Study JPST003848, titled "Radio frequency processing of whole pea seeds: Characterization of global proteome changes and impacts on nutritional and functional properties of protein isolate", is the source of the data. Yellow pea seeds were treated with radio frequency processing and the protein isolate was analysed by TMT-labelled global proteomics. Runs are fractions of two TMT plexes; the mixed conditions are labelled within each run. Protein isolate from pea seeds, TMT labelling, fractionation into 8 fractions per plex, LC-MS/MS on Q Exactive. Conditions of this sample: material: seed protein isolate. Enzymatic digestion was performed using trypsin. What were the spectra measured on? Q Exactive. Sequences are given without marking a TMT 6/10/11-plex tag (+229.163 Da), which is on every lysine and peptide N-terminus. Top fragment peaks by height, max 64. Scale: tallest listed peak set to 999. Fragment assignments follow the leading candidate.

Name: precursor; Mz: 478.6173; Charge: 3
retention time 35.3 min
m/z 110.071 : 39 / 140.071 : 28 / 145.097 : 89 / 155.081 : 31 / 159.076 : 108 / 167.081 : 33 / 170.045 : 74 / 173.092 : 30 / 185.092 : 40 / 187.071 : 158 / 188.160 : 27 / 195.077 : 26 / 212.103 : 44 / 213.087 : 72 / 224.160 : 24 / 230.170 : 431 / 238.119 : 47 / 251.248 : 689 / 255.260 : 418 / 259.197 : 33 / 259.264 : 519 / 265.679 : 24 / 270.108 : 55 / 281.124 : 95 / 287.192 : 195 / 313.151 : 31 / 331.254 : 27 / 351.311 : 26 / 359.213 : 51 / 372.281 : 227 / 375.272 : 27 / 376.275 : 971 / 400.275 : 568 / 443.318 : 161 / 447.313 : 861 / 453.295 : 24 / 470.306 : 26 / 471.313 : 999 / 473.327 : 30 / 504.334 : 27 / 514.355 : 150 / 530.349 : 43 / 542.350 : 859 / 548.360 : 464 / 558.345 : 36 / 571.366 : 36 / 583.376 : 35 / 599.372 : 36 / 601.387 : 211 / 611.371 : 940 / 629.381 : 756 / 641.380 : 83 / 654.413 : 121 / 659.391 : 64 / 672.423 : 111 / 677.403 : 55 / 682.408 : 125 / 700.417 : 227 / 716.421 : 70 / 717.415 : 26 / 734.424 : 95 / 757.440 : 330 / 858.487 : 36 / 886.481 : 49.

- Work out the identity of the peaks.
  376.275 y1, 447.313 y2, 224.160 y2++, 548.360 y3, 677.403 y4, 734.424 y5, 287.192 b1, 400.275 b2, 471.313 b3, 542.350 b4, 629.381 b5, 700.417 b6, 757.440 b7, 886.481 b8, 530.349 y3-H2O, 265.679 y3-H2O++, 659.391 y4-H2O, 611.371 b5-H2O, 682.408 b6-H2O, 259.197 a1, 372.281 a2, 443.318 a3, 514.355 a4, 601.387 a5, 672.423 a6, 858.487 a8, 145.097 internal-TA-CO, 155.081 internal-TA-H2O, 159.076 internal-AS, 173.092 internal-TA, 187.071 internal-GE, 230.170 intact tag

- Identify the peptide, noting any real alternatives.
  * GLAASAGETAK, probability 99%

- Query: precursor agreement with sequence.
  Theoretical m/z = 478.6170, thus error = +0.6 ppm.

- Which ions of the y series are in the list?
  y1, y2, y3, y4 and y5.

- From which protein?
  Seed biotin-containing protein SBP65 (SBP65, Q41060, Pisum sativum), residues 377 to 387 (shared; other genes: 2).

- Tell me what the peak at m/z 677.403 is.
  The peak at m/z 677.403 comes from y4, that is, the last 4 residues (ETAK), charge 1+.